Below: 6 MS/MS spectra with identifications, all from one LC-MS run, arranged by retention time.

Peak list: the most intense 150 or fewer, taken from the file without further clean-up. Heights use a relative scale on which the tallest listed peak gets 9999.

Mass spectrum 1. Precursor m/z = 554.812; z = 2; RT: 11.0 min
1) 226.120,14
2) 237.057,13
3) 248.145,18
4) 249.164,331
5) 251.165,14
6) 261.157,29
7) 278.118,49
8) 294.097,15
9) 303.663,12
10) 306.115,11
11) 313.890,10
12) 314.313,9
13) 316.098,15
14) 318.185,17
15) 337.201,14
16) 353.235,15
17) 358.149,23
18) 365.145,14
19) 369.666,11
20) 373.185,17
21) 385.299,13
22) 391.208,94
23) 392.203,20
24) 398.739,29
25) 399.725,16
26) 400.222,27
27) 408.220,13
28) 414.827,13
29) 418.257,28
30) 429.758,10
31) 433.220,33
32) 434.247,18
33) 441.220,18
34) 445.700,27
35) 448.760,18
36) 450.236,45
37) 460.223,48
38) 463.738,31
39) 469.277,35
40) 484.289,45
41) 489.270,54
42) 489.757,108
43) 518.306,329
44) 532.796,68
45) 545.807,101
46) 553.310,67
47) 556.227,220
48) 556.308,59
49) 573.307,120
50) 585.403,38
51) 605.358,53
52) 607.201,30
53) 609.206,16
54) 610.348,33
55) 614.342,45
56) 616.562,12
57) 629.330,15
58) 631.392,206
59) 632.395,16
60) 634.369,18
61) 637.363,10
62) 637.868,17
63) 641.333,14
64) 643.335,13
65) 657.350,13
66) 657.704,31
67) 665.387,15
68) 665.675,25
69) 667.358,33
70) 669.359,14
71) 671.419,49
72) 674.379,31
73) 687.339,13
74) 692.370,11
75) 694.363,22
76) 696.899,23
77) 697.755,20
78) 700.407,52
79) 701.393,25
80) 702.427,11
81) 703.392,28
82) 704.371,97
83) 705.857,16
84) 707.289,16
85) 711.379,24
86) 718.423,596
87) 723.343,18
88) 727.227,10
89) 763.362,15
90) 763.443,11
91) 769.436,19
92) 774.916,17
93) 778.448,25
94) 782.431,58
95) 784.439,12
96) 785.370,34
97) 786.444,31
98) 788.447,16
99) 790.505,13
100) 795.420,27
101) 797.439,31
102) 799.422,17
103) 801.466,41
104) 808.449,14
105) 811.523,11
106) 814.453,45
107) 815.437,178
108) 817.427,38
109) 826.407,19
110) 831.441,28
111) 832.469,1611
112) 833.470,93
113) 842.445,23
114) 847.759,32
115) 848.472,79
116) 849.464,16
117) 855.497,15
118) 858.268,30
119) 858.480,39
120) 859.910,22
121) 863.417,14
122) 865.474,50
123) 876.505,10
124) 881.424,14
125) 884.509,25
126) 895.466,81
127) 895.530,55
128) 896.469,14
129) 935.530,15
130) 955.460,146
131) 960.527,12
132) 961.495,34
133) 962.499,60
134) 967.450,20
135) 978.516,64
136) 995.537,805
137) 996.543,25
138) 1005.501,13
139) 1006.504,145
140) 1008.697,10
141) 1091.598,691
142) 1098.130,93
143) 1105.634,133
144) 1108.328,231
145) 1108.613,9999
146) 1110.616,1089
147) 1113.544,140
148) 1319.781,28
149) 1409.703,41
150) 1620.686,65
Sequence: LYNSLTRNK
Estimated confidence: very strong, 99%
Alternative assignments: none close
Formula: C48H81N15O15
Neutral mass: 1107.609 Da
Residues the ladder does not order: none
Ion assignments: 249.164 a2, 261.157 y2, 365.145 YNS internal, 373.185 b3-H2O, 408.220 y7-NH3++, 460.223 b4-H2O, 489.270 y8-H2O++, 489.757 y8-NH3++, 518.306 y4, 545.807 precursor-H2O++, 573.307 b5-H2O, 631.392 y5, 632.395 y5 13C, 692.370 b6, 700.407 y6-H2O, 701.393 y6-NH3, 718.423 y6, 814.453 y7-H2O, 815.437 y7-NH3, 831.441 b7-NH3, 832.469 y7, 833.470 y7 13C, 848.472 b7, 849.464 b7 13C, 962.499 b8, 978.516 y8-NH3, 995.537 y8, 996.543 y8 13C, 1108.613 precursor

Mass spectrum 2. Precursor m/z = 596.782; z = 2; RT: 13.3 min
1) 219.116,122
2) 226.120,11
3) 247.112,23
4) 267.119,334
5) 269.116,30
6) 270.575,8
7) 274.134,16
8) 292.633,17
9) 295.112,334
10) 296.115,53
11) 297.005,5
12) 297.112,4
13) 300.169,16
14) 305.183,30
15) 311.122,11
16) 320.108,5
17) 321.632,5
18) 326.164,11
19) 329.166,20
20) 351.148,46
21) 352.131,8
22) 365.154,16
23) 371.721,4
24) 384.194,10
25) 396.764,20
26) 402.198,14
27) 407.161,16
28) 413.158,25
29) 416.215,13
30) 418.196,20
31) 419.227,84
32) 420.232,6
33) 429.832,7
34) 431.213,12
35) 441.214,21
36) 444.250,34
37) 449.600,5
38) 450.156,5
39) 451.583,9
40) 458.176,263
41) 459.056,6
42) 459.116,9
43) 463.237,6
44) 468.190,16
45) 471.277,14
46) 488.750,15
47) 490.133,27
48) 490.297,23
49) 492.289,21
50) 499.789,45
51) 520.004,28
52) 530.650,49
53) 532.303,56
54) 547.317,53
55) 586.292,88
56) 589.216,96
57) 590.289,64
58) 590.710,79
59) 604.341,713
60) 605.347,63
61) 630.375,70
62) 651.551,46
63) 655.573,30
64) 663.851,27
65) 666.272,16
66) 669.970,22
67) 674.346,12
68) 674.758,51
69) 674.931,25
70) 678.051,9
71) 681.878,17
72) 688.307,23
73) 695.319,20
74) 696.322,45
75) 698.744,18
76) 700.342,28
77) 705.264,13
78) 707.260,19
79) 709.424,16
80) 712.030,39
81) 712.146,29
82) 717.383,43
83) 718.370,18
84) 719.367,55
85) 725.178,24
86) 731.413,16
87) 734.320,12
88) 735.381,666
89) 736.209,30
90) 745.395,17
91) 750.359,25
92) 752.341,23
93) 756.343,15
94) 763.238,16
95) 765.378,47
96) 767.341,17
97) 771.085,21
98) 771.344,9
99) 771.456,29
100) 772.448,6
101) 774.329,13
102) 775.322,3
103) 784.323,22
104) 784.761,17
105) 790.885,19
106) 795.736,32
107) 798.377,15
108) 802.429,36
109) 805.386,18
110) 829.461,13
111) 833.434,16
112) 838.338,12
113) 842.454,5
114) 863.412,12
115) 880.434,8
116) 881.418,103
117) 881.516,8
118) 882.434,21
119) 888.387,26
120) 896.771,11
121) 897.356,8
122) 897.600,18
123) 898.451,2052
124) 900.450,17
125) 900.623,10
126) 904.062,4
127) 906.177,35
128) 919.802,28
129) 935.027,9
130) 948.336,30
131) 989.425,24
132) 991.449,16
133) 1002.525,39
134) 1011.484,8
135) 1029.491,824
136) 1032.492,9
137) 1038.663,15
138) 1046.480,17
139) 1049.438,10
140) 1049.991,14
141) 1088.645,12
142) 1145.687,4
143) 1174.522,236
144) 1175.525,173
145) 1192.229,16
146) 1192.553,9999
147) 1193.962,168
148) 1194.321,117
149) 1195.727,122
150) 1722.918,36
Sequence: YMYMGKNTGK
Estimated confidence: strong, 90%
Alternative assignments: none close
Formula: C52H81N13O15S2
Neutral mass: 1191.549 Da
Residues the ladder does not order: G9-K10
Ion assignments: 267.119 a2, 295.112 b2, 296.115 b2 13C, 300.169 GKN internal, 305.183 y3, 352.131 YMG internal, 402.198 y4-NH3, 419.227 y4, 420.232 y4 13C, 431.213 MGKN internal, 441.214 y8-NH3++, 458.176 b3, 547.317 y5, 589.216 b4, 604.341 y6, 605.347 y6 13C, 717.383 y7-H2O, 718.370 y7-NH3, 735.381 y7, 774.329 b6, 775.322 b6 13C, 880.434 y8-H2O, 881.418 y8-NH3, 882.434 y8-NH3 13C, 888.387 b7, 898.451 y8, 989.425 b8, 1011.484 y9-H2O, 1029.491 y9, 1192.553 precursor

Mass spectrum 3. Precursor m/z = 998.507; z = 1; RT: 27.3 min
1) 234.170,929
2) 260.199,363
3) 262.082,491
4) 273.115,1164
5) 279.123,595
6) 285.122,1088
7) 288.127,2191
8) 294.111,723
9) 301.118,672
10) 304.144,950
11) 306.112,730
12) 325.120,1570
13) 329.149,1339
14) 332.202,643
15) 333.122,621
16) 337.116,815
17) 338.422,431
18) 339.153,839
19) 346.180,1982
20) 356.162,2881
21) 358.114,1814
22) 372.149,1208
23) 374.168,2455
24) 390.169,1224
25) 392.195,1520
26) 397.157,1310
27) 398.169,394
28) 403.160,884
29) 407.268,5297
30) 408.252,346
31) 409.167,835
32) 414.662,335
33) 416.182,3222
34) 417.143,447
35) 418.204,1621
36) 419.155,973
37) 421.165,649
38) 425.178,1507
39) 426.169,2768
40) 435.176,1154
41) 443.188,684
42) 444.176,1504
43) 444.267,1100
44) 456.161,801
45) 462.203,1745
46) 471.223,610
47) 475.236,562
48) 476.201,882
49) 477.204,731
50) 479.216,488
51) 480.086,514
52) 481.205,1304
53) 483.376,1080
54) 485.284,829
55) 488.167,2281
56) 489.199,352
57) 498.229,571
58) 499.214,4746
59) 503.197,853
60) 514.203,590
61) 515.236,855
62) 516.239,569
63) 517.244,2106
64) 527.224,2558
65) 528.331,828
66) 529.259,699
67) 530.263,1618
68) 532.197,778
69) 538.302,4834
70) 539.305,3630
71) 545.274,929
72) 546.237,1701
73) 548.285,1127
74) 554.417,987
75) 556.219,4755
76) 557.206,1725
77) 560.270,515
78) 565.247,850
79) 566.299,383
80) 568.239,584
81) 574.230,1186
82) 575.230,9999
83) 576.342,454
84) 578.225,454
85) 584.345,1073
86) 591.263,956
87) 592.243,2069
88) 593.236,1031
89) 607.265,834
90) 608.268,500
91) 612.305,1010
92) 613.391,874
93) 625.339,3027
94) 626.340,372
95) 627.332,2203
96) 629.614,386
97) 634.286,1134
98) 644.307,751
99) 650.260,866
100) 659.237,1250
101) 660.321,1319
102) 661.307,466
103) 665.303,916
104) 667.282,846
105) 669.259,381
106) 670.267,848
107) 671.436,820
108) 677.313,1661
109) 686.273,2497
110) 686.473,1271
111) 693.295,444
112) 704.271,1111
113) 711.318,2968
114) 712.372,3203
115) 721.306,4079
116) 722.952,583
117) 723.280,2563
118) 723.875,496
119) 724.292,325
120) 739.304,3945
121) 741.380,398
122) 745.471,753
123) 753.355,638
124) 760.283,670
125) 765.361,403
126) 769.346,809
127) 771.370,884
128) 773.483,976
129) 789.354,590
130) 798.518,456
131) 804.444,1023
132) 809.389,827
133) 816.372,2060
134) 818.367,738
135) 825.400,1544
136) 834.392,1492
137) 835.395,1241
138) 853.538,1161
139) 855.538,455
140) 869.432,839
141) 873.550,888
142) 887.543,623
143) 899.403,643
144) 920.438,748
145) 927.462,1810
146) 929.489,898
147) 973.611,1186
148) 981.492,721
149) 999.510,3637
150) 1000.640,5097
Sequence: ATNSSMFLK
Estimated confidence: very strong, 99%
Alternative assignments: none close
Formula: C43H71N11O14S
Neutral mass: 997.500 Da
Residues the ladder does not order: T2-N3, L8-K9
Ion assignments: 260.199 y2, 306.112 SSM internal, 356.162 b4-H2O, 374.168 b4, 390.169 TNSS internal, 392.195 MFL internal, 407.268 y3, 443.188 b5-H2O, 444.176 b5-NH3, 538.302 y4, 574.230 b6-H2O, 592.243 b6, 593.236 b6 13C, 625.339 y5, 626.340 y5 13C, 711.318 a7, 712.372 y6, 721.306 b7-H2O, 739.304 b7, 809.389 y7-NH3, 834.392 b8-H2O, 835.395 b8-H2O 13C, 927.462 y8

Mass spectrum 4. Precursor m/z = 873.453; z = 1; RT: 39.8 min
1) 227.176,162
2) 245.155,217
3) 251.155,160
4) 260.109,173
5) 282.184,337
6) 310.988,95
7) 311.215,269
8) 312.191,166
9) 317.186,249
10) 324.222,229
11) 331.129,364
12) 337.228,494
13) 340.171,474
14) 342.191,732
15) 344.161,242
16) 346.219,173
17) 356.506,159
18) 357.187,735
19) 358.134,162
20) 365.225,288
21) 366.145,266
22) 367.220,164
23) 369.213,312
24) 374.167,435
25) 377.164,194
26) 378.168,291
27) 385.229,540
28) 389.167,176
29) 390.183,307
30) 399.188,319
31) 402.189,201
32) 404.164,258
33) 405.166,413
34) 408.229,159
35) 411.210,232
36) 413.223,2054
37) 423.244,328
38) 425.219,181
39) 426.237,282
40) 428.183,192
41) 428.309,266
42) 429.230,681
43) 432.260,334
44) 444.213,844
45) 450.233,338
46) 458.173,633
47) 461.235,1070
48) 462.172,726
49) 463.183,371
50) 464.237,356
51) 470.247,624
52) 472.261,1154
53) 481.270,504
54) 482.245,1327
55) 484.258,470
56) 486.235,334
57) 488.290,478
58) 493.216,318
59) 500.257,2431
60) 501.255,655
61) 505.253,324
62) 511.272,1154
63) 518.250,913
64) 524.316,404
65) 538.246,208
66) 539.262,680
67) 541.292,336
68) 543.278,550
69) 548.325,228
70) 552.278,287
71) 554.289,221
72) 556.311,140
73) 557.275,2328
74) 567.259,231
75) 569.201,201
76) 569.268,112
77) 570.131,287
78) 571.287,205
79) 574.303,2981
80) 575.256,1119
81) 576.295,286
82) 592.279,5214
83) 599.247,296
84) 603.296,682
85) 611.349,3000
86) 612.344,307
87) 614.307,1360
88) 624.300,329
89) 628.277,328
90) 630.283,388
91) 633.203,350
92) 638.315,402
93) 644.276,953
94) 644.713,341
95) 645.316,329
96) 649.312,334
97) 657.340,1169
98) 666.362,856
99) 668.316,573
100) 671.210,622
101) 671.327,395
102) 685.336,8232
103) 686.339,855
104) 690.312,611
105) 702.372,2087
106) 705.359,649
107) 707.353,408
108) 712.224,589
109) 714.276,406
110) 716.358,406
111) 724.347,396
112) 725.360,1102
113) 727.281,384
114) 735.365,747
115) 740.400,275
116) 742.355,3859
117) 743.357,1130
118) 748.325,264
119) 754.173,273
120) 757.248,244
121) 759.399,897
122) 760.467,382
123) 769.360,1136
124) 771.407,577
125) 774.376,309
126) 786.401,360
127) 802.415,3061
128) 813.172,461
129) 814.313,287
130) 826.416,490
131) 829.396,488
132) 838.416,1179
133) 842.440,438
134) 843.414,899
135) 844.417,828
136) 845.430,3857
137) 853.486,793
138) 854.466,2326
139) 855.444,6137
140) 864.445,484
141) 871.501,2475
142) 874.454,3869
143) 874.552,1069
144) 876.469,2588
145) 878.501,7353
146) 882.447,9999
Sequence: APIMSGQGL
Estimated confidence: very strong, 99%
Alternative assignments: none close
Formula: C37H64N10O12S
Neutral mass: 872.446 Da
Residues the ladder does not order: none
Ion assignments: 282.184 b3, 317.186 y3, 342.191 PIM internal, 385.229 a4, 404.164 MSGQ internal, 413.223 b4, 444.213 y5-NH3, 461.235 y5, 472.261 a5, 482.245 b5-H2O, 486.235 PIMSG internal, 500.257 b5, 501.255 b5 13C, 539.262 b6-H2O, 557.275 b6, 575.256 y6-NH3, 592.279 y6, 614.307 PIMSGQ internal, 657.340 a7, 668.316 b7-NH3, 685.336 b7, 686.339 b7 13C, 705.359 y7, 724.347 b8-H2O, 742.355 b8, 743.357 b8 13C, 802.415 y8, 855.444 precursor-H2O

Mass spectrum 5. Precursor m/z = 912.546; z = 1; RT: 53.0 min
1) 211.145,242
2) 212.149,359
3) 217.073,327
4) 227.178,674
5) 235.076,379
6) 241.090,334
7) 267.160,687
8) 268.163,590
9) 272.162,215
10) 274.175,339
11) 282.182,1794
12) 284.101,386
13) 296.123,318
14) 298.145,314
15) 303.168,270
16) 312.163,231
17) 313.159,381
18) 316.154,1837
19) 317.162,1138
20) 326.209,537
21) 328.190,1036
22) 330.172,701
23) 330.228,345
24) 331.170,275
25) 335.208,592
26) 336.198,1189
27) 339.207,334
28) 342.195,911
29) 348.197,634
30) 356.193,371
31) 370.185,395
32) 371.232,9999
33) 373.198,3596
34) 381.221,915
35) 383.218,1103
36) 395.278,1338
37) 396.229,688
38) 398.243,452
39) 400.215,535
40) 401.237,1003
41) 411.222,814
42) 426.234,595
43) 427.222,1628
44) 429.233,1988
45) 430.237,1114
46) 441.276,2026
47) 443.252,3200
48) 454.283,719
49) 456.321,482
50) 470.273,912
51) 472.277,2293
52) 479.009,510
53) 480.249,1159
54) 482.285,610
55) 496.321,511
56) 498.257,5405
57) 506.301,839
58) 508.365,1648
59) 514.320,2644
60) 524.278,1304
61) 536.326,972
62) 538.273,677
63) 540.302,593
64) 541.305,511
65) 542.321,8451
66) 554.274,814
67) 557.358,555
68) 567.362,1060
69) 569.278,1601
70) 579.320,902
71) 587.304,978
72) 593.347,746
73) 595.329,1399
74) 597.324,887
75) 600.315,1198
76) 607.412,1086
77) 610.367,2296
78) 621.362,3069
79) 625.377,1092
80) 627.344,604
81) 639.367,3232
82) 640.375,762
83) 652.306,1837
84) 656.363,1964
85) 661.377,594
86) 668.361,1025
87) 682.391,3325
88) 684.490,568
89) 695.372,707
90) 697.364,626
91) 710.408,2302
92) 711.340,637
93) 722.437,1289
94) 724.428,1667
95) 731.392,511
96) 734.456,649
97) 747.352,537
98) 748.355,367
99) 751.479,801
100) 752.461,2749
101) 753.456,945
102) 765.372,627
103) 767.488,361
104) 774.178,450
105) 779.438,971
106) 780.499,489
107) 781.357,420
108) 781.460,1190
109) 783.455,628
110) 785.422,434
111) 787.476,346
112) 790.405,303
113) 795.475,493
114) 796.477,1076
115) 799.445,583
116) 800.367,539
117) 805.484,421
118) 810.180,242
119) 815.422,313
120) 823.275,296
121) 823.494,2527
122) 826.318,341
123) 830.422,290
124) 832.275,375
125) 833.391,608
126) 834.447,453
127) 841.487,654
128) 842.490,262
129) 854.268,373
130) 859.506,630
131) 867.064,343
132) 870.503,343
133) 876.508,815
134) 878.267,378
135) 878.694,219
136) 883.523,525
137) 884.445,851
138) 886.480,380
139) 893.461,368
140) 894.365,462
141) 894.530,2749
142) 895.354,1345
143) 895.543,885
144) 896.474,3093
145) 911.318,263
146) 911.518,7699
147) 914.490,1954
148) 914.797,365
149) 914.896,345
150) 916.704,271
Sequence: ILVDTPLAA
Estimated confidence: very strong, 98%
Alternative assignments: none close
Formula: C42H73N9O13
Neutral mass: 911.539 Da
Residues the ladder does not order: none
Ion assignments: 227.178 b2, 274.175 y3, 282.182 PLA internal, 298.145 VDT-H2O internal, 316.154 VDT internal, 328.190 LVD internal, 371.232 y4, 427.222 DTPL internal, 429.233 LVDT internal, 430.237 LVDT internal 13C, 441.276 b4, 472.277 y5, 514.320 a5, 542.321 b5, 569.278 y6-H2O, 587.304 y6, 621.362 b6-H2O, 639.367 b6, 640.375 b6 13C, 668.361 y7-H2O, 734.456 b7-H2O, 752.461 b7, 753.456 b7 13C, 781.460 y8-H2O, 799.445 y8, 805.484 b8-H2O, 823.494 b8, 894.530 precursor-H2O, 895.543 precursor-H2O 13C

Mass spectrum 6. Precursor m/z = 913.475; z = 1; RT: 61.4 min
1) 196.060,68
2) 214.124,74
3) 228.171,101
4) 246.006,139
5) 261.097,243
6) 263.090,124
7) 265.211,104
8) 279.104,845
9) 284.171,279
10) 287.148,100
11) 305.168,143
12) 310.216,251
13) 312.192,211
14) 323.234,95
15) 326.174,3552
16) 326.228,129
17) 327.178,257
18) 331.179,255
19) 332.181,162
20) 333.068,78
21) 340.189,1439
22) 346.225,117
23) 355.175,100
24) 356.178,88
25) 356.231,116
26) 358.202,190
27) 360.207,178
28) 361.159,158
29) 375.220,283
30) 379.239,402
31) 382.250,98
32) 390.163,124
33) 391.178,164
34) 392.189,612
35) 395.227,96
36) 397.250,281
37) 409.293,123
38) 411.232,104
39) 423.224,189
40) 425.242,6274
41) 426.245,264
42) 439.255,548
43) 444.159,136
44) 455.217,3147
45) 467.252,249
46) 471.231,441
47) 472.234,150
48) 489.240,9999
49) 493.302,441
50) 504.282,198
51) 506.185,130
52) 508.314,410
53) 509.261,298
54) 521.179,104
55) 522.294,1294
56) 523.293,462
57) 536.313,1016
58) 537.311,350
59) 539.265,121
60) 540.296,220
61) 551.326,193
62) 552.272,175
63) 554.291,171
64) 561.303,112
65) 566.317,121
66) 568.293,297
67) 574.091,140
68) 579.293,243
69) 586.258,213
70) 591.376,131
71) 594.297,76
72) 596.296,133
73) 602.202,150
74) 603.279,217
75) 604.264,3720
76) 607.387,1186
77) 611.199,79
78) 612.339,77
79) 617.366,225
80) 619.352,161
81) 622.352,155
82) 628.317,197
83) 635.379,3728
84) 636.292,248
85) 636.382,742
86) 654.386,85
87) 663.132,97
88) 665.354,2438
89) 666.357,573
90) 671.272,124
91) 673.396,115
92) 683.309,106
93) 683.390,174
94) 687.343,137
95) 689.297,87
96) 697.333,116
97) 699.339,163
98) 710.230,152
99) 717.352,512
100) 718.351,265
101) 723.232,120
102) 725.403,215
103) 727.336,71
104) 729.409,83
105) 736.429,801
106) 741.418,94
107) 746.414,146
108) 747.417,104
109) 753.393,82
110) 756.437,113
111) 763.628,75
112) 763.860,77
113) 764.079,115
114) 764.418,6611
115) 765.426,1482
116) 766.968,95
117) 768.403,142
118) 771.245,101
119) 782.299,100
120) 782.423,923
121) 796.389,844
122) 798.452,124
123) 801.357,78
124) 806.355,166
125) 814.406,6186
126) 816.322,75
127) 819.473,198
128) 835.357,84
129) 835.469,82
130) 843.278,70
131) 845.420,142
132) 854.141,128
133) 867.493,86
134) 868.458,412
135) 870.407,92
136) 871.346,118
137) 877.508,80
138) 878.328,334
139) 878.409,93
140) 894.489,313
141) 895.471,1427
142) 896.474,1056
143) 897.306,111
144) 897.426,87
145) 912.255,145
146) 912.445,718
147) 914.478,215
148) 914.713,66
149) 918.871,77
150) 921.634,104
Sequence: VPLDPLEM
Estimated confidence: very strong, 99%
Alternative assignments: none close
Formula: C41H68N8O13S
Neutral mass: 912.468 Da
Residues the ladder does not order: none
Ion assignments: 279.104 y2, 310.216 b3, 326.174 PLD internal, 327.178 PLD internal 13C, 340.189 PLE internal, 392.189 y3, 397.250 a4, 423.224 PLDP internal, 425.242 b4, 426.245 b4 13C, 439.255 LDPL internal, 455.217 DPLE internal, 471.231 y4-H2O, 472.234 y4-H2O 13C, 489.240 y4, 504.282 b5-H2O, 522.294 b5, 523.293 b5 13C, 536.313 PLDPL internal, 537.311 PLDPL internal 13C, 586.258 y5-H2O, 604.264 y5, 607.387 a6, 617.366 b6-H2O, 635.379 b6, 636.382 b6 13C, 665.354 PLDPLE internal, 666.357 PLDPLE internal 13C, 699.339 y6-H2O, 717.352 y6, 718.351 y6 13C, 736.429 a7, 746.414 b7-H2O, 747.417 b7-H2O 13C, 764.418 b7, 765.426 b7 13C, 796.389 y7-H2O, 814.406 y7, 895.471 precursor-H2O, 896.474 precursor-H2O 13C

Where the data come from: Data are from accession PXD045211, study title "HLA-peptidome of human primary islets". The specimen is from Homo sapiens. The sample: material: pancreatic islets; clinical group: non-diabetic donor; treatment: none (untreated); extract: HLA class I-bound peptides (W6/32 immunoprecipitation). Enzyme: none (no digestion step). Instrument for these spectra: timsTOF SCP.